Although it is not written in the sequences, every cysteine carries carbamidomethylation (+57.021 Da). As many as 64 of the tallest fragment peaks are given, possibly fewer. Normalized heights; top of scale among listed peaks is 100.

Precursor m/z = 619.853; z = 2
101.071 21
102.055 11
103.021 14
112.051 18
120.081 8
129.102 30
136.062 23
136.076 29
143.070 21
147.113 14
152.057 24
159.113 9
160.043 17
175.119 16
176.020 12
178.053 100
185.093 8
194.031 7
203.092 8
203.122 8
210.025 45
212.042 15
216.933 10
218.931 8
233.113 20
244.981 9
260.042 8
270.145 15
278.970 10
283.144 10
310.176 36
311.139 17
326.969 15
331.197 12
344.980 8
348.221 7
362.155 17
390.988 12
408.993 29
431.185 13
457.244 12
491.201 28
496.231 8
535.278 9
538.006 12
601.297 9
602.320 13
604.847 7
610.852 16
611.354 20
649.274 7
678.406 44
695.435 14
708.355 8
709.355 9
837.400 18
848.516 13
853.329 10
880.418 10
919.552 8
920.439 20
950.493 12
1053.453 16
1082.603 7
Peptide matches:
1. SSQAGIPVRAPR | 90%
Mods: none; Elemental formula: C52H91N19O16; Intensity explained: 18%; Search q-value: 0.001; Protein: Neuropeptide W (NPW, Q8N729); Residues: 105-116; Protein's organism: Homo sapiens
Peak assignments:
  175.119 y1
  695.435 y6
  348.221 y6 2+
  431.185 b5
  678.406 y6-NH3
  848.516 y8-NH3
  919.552 y9-NH3
  950.493 b10-NH3
  610.852 parent-H2O 2+
  101.071 imm Q
  611.354 parent-H2O 2+ 13C

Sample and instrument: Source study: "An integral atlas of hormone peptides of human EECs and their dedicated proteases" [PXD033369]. The sample was prepared from Homo sapiens. Sample conditions: genotype: wild type. The protease here was trypsin. Spectra from Orbitrap Exploris 480.